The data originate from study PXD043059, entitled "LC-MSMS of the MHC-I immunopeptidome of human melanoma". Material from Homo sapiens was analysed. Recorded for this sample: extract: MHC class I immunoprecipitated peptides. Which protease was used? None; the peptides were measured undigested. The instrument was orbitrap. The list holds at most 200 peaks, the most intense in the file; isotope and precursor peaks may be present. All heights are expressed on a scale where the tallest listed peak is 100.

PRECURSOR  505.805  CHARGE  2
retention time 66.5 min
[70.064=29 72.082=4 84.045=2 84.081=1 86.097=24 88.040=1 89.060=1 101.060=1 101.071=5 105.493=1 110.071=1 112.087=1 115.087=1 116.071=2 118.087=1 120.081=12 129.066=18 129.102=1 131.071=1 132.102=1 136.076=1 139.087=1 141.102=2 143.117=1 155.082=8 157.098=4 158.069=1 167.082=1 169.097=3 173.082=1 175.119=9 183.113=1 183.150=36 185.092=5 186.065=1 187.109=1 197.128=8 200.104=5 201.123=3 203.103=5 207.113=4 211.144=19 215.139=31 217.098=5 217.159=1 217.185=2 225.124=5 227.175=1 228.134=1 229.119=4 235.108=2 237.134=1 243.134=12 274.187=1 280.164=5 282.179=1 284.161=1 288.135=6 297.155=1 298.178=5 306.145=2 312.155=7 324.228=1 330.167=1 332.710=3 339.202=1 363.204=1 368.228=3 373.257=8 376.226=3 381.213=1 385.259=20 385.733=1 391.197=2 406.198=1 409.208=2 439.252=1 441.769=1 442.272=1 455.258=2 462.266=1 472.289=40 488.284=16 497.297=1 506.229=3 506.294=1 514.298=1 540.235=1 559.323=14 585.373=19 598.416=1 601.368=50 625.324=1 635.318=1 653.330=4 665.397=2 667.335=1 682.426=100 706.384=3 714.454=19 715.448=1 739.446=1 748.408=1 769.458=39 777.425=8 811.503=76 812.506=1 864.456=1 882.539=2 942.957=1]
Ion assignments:
175.119,y1
274.187,y2
373.257,y3
488.284,y4
601.368,y5
714.454,y6
811.503,y7
882.539,y8
129.066,b2
200.104,b3
297.155,b4
101.071,a2
497.297,precursor-NH3++
324.228,internal PII
70.064,P immonium
72.082,V immonium
86.097,L/I immonium
88.040,D immonium
112.087,R-NH3 immonium
812.506,y7 isotope
Best candidate: GAAPIIDVVR
How sure: 0.99
Theoretical neutral mass: 1009.5920 Da
Matched intensity: 35%
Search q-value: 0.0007
From protein: Large ribosomal subunit protein uL15 (RPL27A, P46776)
Position in protein: 96-105
Species: Homo sapiens
Observed mass: 1009.595 Da
Order not shown by the fragments: G1-A2